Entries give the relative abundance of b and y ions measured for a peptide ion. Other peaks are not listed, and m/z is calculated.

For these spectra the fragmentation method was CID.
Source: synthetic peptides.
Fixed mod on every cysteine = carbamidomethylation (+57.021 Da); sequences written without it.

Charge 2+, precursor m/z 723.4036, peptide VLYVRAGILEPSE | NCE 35
1114.662; 1.000 <b10>
332.145; 0.573 <y3>
985.619; 0.396 <b9>
872.535; 0.254 <b8>
461.188; 0.135 <y4>
617.327; 0.117 <y11++>
574.272; 0.090 <y5>
631.393; 0.079 <b5>
971.516; 0.076 <y9>
235.092; 0.072 <y2>
1233.647; 0.070 <y11>
759.451; 0.066 <b7>
815.415; 0.065 <y8>
1070.584; 0.057 <y10>
649.877; 0.047 <b12++>
687.356; 0.040 <y6>
702.430; 0.035 <b6>
606.361; 0.024 <b11++>
376.223; 0.024 <b3>
744.377; 0.022 <y7>
557.835; 0.016 <b10++>
475.292; 0.013 <b4>
673.869; 0.009 <y12++>
213.160; 0.006 <b2>
1298.747; 0.005 <b12>
380.229; 0.002 <b7++>
493.313; 0.002 <b9++>
1346.731; 0.001 <y12>
535.796; 0.001 <y10++>
1211.715; 0.001 <b11>
436.771; 0.001 <b8++>
486.261; 0.001 <y9++>

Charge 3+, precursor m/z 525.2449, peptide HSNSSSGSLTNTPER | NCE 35
513.205; 1.000 <b5>
479.715; 0.267 <b10++>
587.260; 0.172 <b12++>
717.353; 0.151 <y6>
401.214; 0.110 <y3>
429.191; 0.107 <b9++>
616.305; 0.092 <y5>
700.308; 0.076 <b14++>
502.262; 0.074 <y4>
744.291; 0.066 <b8>
857.375; 0.065 <b9>
372.649; 0.047 <b8++>
359.180; 0.045 <y6++>
487.749; 0.028 <y9++>
415.722; 0.027 <y7++>
657.259; 0.027 <b7>
600.237; 0.025 <b6>
536.736; 0.021 <b11++>
958.422; 0.017 <b10>
830.437; 0.015 <y7>
459.238; 0.013 <y8++>
1072.465; 0.010 <b11>
426.173; 0.008 <b4>
201.111; 0.008 <y3++>
175.119; 0.007 <y1>
304.162; 0.007 <y2>
675.318; 0.007 <y13++>
308.656; 0.006 <y5++>
618.297; 0.006 <y12++>
329.133; 0.005 <b7++>
225.098; 0.004 <b2>
339.141; 0.004 <b3>
300.622; 0.002 <b6++>
635.787; 0.002 <b13++>
1173.513; 0.002 <b12>
257.106; 0.001 <b5++>
170.074; 0.001 <b3++>
974.490; 0.001 <y9>
1061.522; 0.001 <y10>
531.265; 0.001 <y10++>
917.469; 0.001 <y8>

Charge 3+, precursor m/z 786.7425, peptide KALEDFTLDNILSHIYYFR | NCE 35
1115.563; 1.000 <y18++>
985.489; 0.692 <y7>
648.314; 0.671 <y4>
1080.044; 0.669 <y17++>
663.354; 0.471 <y10++>
1098.573; 0.466 <y8>
958.981; 0.457 <y15++>
901.467; 0.456 <y14++>
761.398; 0.438 <y5>
898.457; 0.323 <y6>
1023.502; 0.304 <y16++>
1033.520; 0.292 <b9>
1147.563; 0.238 <b10>
855.957; 0.219 <b15++>
827.933; 0.185 <y13++>
630.827; 0.179 <b11++>
449.732; 0.166 <y6++>
1260.647; 0.148 <b11>
485.251; 0.143 <y3>
493.248; 0.140 <y7++>
557.293; 0.137 <b5>
720.867; 0.120 <y11++>
574.285; 0.119 <b10++>
799.415; 0.111 <b14++>
704.361; 0.100 <b6>
777.409; 0.097 <y12++>
918.493; 0.093 <b8>
549.790; 0.086 <y8++>
937.488; 0.082 <b16++>
1373.731; 0.078 <b12>
1092.554; 0.069 <b18++>
805.409; 0.068 <b7>
1460.763; 0.061 <b13>
606.332; 0.060 <y9++>
442.266; 0.053 <b4>
322.187; 0.049 <y2>
1325.700; 0.044 <y10>
1211.657; 0.032 <y9>
1019.020; 0.031 <b17++>
687.369; 0.027 <b12++>
730.885; 0.026 <b13++>
313.223; 0.026 <b3>
1440.727; 0.026 <y11>
517.264; 0.025 <b9++>
243.129; 0.015 <y3++>
1553.811; 0.013 <y12>
1654.859; 0.005 <y13>
403.208; 0.002 <b7++>
279.150; 0.002 <b5++>
1916.954; 0.002 <y15>
1873.969; 0.001 <b16>

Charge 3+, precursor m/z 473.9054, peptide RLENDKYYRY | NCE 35
664.309; 1.000 <y4>
628.305; 0.615 <b5>
501.246; 0.603 <y3>
396.706; 0.249 <y5++>
399.235; 0.216 <b3>
460.235; 0.182 <b7++>
756.400; 0.161 <b6>
513.278; 0.152 <b4>
332.658; 0.144 <y4++>
454.219; 0.122 <y6++>
511.241; 0.112 <y7++>
270.192; 0.100 <b2>
338.182; 0.079 <y2>
619.817; 0.027 <b9++>
632.304; 0.026 <y9++>
792.404; 0.025 <y5>
541.767; 0.020 <b8++>
378.704; 0.010 <b6++>
182.081; 0.009 <y1>
1021.474; 0.005 <y7>
907.431; 0.005 <y6>
575.762; 0.005 <y8++>
257.143; 0.003 <b4++>
251.126; 0.002 <y3++>
1150.516; 0.002 <y8>
919.463; 0.001 <b7>
200.121; 0.001 <b3++>
1263.600; 0.001 <y9>

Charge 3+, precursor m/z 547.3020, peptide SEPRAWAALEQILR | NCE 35
712.412; 1.000 <y12++>
658.388; 0.463 <y5>
529.346; 0.309 <y4>
676.852; 0.295 <b12++>
491.759; 0.279 <b9++>
733.394; 0.269 <b13++>
288.203; 0.172 <y2>
869.426; 0.153 <b8>
771.472; 0.152 <y6>
401.287; 0.141 <y3>
386.240; 0.140 <y6++>
435.217; 0.114 <b8++>
217.082; 0.104 <b2>
620.309; 0.100 <b11++>
421.758; 0.097 <y7++>
798.389; 0.083 <b7>
399.698; 0.067 <b7++>
175.119; 0.063 <y1>
842.509; 0.058 <y7>
982.510; 0.047 <b9>
556.280; 0.042 <b10++>
727.352; 0.036 <b6>
457.277; 0.029 <y8++>
329.698; 0.024 <y5++>
364.180; 0.024 <b6++>
913.547; 0.017 <y8>
265.176; 0.012 <y4++>
541.273; 0.012 <b5>
470.236; 0.012 <b4>
1111.553; 0.011 <b10>
663.886; 0.009 <y11++>
314.135; 0.006 <b3>
271.140; 0.006 <b5++>
1239.612; 0.004 <b11>
776.933; 0.002 <y13++>
585.835; 0.002 <y10++>
1352.696; 0.001 <b12>
201.147; 0.001 <y3++>
1099.626; 0.001 <y9>
235.622; 0.001 <b4++>
1170.663; 0.001 <y10>

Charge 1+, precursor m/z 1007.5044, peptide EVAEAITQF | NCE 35
842.425; 1.000 <b8>
613.319; 0.755 <b6>
714.367; 0.377 <b7>
500.235; 0.203 <b5>
779.393; 0.111 <y7>
579.314; 0.081 <y5>
708.356; 0.080 <y6>
508.277; 0.075 <y4>
395.193; 0.059 <y3>
429.198; 0.029 <b4>
300.155; 0.011 <b3>
294.145; 0.007 <y2>
878.462; 0.005 <y8>